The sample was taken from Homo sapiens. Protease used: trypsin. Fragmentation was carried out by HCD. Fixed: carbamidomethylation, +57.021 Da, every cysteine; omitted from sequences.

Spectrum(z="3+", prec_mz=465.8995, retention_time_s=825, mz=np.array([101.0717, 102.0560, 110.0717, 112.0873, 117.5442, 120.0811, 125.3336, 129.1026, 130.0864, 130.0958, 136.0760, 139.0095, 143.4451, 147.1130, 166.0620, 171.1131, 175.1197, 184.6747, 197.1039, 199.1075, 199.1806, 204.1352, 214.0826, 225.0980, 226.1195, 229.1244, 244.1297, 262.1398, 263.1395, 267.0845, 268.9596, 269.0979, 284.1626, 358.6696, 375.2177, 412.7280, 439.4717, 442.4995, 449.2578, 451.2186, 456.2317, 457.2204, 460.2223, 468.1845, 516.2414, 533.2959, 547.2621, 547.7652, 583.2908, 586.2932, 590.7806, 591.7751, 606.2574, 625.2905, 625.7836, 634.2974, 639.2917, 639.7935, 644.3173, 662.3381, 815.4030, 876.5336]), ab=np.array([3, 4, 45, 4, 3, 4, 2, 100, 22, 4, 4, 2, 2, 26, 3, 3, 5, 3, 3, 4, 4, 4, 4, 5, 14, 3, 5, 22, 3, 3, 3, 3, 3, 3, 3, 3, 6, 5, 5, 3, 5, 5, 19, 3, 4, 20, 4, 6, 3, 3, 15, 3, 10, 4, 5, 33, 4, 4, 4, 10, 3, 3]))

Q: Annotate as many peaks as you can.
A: 147.1130 y1+; 262.1398 y2+; 533.2959 y5+; 662.3381 y6+; 547.2621 y10++; 590.7806 y11++; 634.2974 y12++; 606.2574 b6+; 625.2905 b12++; 129.1026 y1-H2O+; 130.0864 y1-NH3+; 244.1297 y2-H2O+; 625.7836 y12-NH3++; 199.1075 b2-NH3+; 358.6696 b7-H2O++; 460.2223 precursor-NH3+++; 102.0560 imm(E); 547.7652 y10++ isotope

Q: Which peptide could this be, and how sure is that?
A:
1) KSSGMDKESALDK (very strong, 99%)

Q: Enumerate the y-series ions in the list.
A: y1, y2, y5, y6, y10, y11 and y12.

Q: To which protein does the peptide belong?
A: Zinc finger protein 148 (ZNF148, Q9UQR1), residues 323 to 335.

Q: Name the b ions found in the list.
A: b6 and b12.